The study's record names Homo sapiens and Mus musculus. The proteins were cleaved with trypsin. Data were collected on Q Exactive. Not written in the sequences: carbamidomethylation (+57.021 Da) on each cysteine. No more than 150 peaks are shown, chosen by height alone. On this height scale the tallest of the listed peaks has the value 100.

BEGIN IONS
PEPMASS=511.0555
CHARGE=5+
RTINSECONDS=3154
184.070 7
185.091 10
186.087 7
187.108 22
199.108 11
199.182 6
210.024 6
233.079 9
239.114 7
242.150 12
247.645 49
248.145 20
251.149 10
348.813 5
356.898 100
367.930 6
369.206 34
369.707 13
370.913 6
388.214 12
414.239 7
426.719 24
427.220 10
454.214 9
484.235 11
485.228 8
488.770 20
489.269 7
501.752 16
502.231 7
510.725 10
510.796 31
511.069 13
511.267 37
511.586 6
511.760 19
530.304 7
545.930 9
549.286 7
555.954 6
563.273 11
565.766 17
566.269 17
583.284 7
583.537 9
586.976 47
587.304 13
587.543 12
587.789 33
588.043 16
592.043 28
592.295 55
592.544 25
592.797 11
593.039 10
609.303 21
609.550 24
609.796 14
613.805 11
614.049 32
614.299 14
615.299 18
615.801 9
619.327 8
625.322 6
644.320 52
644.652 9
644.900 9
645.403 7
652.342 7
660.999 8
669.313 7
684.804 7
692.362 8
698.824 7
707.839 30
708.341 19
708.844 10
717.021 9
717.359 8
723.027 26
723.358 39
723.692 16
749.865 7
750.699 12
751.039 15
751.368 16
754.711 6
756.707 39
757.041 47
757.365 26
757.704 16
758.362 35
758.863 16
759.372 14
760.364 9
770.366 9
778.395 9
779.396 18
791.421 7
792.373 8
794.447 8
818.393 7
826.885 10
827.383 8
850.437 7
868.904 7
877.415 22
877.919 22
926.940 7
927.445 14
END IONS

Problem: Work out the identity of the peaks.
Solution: y3 2+ (247.645) | y4 (609.303) | y5 2+ (369.206) | y6 2+ (426.719) | y7 2+ (484.235) | y8 2+ (565.766) | y9 2+ (615.299) | y11 2+ (707.839) | y12 2+ (758.362) | y13 2+ (826.885) | y14 2+ (877.415) | y15 2+ (926.940) | y16 3+ (660.999) | y18 3+ (723.027) | y19 3+ (756.707) | b2 (187.108) | y14-NH3 2+ (868.904) | y3 2+ M+1 (248.145) | y5 2+ M+1 (369.707) | y6 2+ M+1 (427.220) | y8 2+ M+1 (566.269) | y9 2+ M+1 (615.801) | y11 2+ M+1 (708.341) | y11 2+ M+2 (708.844) | y18 3+ M+1 (723.358) | y18 3+ M+2 (723.692) | y19 3+ M+1 (757.041) | y12 2+ M+1 (758.863) | y13 2+ M+1 (827.383) | y14 2+ M+1 (877.919) | y15 2+ M+1 (927.445)

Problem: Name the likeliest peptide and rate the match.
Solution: VSPTGEKVTHTGQVYDDKDYRR
Assignment confidence: 99%

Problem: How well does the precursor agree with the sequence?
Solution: The theoretical value, m/z 511.0565, yields a relative error of -2.0 ppm.

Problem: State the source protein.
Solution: NADH dehydrogenase [ubiquinone] iron-sulfur protein 6, mitochondrial (NDUFS6, O75380, Homo sapiens), residues 32 to 53.